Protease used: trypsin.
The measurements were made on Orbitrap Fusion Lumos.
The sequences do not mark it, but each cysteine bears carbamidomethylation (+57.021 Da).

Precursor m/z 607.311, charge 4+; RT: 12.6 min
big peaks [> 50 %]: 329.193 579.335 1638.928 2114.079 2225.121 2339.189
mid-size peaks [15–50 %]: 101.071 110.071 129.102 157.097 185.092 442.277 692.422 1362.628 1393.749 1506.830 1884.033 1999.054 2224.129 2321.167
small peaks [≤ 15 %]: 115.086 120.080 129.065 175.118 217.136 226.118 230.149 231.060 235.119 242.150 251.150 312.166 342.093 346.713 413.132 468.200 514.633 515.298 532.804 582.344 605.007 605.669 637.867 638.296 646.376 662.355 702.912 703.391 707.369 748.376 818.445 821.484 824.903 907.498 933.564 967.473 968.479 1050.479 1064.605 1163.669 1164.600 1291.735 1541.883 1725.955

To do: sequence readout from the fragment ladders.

With a charge of 4+, the precursor at m/z 607.311 amounts to 2425.215 Da as a neutral molecule.

Take water plus a proton (19.018) as the start and read the y series from the C-terminus:
y1 175.118: +156.100 = R
y3 329.193: +154.075 = maybe G + P; order not shown
y4 442.277: +113.084 = L/I
y5 579.335: +137.058 = H
y6 692.422: +113.087 = L/I
y8 933.564: +241.142 = maybe L/I + Q; order not shown
y9 1064.605: +131.041 = M
y10 1163.669: +99.064 = V
y11 1291.735: +128.066 = Q
y13 1541.883: +250.148 = maybe H + L/I; order not shown
y14 1638.928: +97.045 = P
y15 1725.955: +87.027 = S
y17 1884.033: +158.078 = maybe A + S, or G + T; order not shown
y18 1999.054: +115.021 = D
y19 2114.079: +115.025 = D
y21 2339.189: +225.110 = maybe P + Q; order not shown
Last y -> MH+ (whole peptide): 87.03 = S

With a proton (1.007) as the starting point, the b ladder from the N-terminus reads:
b2 185.092: +184.085 = maybe P + S; order not shown
b? 1362.628: +1177.536 = a gap, left open

From b 185.092, y 2339.189 and the neutral mass: 97.05 = P
From b 185.092, y 2114.079 and the neutral mass: 128.06 = Q

Reading, N- to C-terminus: SPQDD(158.078 Da)SP(250.148 Da)QVM(241.142 Da)LHL(154.075 Da)R (unresolved stretches are given as masses). Mass does not tell L from I, so L stands for either.

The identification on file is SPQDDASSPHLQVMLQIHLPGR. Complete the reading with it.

AS weighs 158.069, for the gap of 158.078.
HL weighs 250.143, for the gap of 250.148.
LQ weighs 241.143, for the gap of 241.142.
PG weighs 154.074, for the gap of 154.075.
Peptide mass: 2425.217 Da (calculated).

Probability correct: 99%
Matched peaks:
m/z 579.335: y5
m/z 1638.928: y14
m/z 2339.189: y21
m/z 329.193: y3
m/z 2114.079: y19
m/z 2225.121: y20-NH3
m/z 442.277: y4
m/z 2321.167: y21-H2O
m/z 110.071: immonium H
m/z 157.097: a2
m/z 101.071: immonium Q
m/z 692.422: y6
m/z 2224.129: y20-H2O
m/z 185.092: b2
m/z 1362.628: b13
m/z 1999.054: y18
m/z 1884.033: y17
m/z 1541.883: y13
m/z 251.150: HL internal
m/z 226.118: PQ internal
m/z 933.564: y8
m/z 702.912: y12^2+
m/z 346.713: y6^2+
m/z 1064.605: y9
m/z 175.118: y1
m/z 646.376: y11^2+
m/z 1725.955: y15
m/z 242.150: LQ internal
m/z 605.007: y16^3+
m/z 514.633: y13^3+
m/z 1163.669: y10
m/z 1291.735: y11
m/z 312.166: y3-NH3
m/z 231.060: DD internal
m/z 532.804: y9^2+
m/z 235.119: PH internal
m/z 582.344: y10^2+